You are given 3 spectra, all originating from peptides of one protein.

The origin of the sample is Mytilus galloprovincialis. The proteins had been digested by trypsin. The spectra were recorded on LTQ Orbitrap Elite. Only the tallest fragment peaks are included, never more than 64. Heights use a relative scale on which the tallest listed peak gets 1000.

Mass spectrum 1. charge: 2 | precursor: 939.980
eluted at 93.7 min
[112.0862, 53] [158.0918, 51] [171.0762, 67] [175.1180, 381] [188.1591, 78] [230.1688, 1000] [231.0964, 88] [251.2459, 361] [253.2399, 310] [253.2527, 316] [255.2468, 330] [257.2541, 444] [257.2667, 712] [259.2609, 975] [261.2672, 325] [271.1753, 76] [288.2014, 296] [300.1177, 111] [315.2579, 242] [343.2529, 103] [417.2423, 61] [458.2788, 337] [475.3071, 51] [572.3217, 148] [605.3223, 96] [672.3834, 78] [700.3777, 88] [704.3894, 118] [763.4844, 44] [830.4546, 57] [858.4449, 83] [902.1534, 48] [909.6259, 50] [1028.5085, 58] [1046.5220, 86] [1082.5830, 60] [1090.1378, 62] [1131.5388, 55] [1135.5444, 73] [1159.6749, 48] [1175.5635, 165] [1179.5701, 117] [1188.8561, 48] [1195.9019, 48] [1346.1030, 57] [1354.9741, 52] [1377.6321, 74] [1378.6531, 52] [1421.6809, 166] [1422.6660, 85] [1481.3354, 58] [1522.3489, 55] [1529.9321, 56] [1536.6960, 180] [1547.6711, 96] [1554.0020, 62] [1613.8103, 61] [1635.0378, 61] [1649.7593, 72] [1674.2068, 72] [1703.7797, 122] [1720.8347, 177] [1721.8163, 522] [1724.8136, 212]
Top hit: (+229.16)-IDNQGTSTEVSTELR
Confidence: confident
Peak labels: {"imm(R-NH3)": 112.0862, "y1-NH3": 158.0918, "y1": 175.1180, "intact tag": 230.1688, "y2-NH3": 271.1753, "y2": 288.2014, "a1": 315.2579, "b1": 343.2529, "y3": 417.2423, "b2": 458.2788, "b3": 572.3217, "y5": 605.3223, "a4": 672.3834, "b4": 700.3777, "y6": 704.3894, "a6": 830.4546, "b6": 858.4449, "b8-H2O": 1028.5085, "b8": 1046.5220, "b9": 1175.5635, "y11": 1179.5701, "y13": 1421.6809, "y14": 1536.6960}

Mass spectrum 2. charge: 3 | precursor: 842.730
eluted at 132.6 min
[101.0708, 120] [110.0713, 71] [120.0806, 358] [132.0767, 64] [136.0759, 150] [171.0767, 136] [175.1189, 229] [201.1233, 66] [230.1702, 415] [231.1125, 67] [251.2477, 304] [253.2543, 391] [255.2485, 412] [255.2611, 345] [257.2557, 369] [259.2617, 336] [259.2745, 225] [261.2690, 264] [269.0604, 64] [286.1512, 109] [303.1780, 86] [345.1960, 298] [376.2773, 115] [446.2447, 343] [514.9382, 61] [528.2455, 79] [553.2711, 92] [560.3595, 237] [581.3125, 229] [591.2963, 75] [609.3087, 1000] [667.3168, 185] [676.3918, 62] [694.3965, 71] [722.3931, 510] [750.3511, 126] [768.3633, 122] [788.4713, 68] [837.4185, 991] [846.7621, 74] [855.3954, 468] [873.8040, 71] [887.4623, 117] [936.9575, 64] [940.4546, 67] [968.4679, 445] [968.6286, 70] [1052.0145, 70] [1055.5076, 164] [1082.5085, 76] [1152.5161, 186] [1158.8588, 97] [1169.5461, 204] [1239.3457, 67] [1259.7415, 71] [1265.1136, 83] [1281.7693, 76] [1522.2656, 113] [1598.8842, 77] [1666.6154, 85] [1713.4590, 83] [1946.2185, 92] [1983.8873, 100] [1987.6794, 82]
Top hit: (+229.16)-DTYIN(+0.98)MGGQFNSLSTNSYQR
Confidence: confident
Peak labels: {"imm(Q)": 101.0708, "imm(F)": 120.0806, "imm(Y)": 136.0759, "y1": 175.1189, "internal-SL": 201.1233, "intact tag": 230.1702, "y2-NH3": 286.1512, "y2": 303.1780, "b1": 345.1960, "b2": 446.2447, "y4": 553.2711, "a3": 581.3125, "b3-H2O": 591.2963, "b3": 609.3087, "y5": 667.3168, "a4": 694.3965, "b4": 722.3931, "y6-H2O": 750.3511, "y6": 768.3633, "b5": 837.4185, "y7": 855.3954, "b6": 968.4679, "y9": 1055.5076, "b8": 1082.5085, "y10-NH3": 1152.5161, "y10": 1169.5461}

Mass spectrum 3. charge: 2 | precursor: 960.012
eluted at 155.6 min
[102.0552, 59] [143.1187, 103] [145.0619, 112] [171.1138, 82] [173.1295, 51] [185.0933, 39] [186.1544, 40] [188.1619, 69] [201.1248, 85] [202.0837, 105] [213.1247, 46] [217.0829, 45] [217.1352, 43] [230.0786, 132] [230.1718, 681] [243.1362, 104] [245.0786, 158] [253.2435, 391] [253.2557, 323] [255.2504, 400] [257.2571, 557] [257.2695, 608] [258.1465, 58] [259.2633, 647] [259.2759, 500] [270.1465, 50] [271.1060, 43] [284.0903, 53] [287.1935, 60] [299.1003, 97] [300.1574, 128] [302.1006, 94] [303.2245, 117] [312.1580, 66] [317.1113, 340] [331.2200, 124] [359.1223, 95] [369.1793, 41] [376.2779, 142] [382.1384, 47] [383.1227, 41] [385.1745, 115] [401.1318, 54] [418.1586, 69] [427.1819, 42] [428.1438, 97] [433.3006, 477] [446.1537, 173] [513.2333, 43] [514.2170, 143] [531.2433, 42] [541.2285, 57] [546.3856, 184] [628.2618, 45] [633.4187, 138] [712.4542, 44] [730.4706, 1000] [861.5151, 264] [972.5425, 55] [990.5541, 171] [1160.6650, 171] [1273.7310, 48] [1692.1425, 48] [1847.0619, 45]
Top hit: SGGDELSLGLEMPSLGK(+229.16)
Confidence: probable
Peak labels: {"imm(E)": 102.0552, "b2": 145.0619, "b3": 202.0837, "internal-GGD": 230.0786, "intact tag": 230.1718, "internal-SLG": 258.1465, "internal-GDE-H2O": 284.0903, "b4-H2O": 299.1003, "internal-GLE": 300.1574, "internal-GDE": 302.1006, "b4": 317.1113, "internal-GGDE": 359.1223, "y1": 376.2779, "a5": 418.1586, "b5-H2O": 428.1438, "y2": 433.3006, "b5": 446.1537, "b6-H2O": 541.2285, "y3": 546.3856, "b7-H2O": 628.2618, "y4": 633.4187, "y5-H2O": 712.4542, "y5": 730.4706, "y6": 861.5151, "y7-H2O": 972.5425, "y7": 990.5541, "y9": 1160.6650}

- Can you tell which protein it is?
  VWFD domain-containing protein (MGAL_10B092382A, A0A8B6HNF8).